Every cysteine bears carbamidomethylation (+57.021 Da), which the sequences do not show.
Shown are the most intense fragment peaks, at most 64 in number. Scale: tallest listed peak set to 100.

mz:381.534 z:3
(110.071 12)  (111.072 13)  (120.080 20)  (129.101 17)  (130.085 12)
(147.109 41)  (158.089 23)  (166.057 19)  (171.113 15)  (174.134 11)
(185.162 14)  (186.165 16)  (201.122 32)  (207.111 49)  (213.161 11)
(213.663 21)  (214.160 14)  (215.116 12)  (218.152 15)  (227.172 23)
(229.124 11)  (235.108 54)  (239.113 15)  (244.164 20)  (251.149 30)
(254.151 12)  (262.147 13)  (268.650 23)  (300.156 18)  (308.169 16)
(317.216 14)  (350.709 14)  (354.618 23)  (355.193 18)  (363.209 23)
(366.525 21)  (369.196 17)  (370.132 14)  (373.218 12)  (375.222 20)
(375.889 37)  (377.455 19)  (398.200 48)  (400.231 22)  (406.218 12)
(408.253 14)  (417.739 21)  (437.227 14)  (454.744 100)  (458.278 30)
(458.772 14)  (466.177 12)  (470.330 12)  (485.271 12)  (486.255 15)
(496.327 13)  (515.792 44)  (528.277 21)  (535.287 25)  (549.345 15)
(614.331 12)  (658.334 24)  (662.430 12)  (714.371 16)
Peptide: SFLHGPELDK
Match probability: 99%
Alternatives: n/a
Share of listed intensity explained: 33% | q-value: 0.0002 | Source protein: CD70 antigen (CD70, P32970)
Assigned peaks: 110.07 imm. H, 120.08 imm. F, 129.10 y1-H2O, 130.09 y1-NH3, 147.11 y1, 207.11 a2, 235.11 b2, 308.17 int(LHG), 375.22 y3, 398.20 y7 2+, 454.74 y8 2+, 486.26 y4-H2O, 528.28 y9 2+, 658.33 y6

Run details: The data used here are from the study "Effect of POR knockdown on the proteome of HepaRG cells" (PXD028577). The biological source of the sample is Homo sapiens. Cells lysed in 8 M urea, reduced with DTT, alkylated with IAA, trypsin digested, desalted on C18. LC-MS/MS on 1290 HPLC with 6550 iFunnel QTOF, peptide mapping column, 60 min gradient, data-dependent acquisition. Conditions of this sample: strain: HepaRG; material: differentiated HepaRG cells. The sample was digested using trypsin. Data were collected on 6550 iFunnel Q-TOF LC/MS.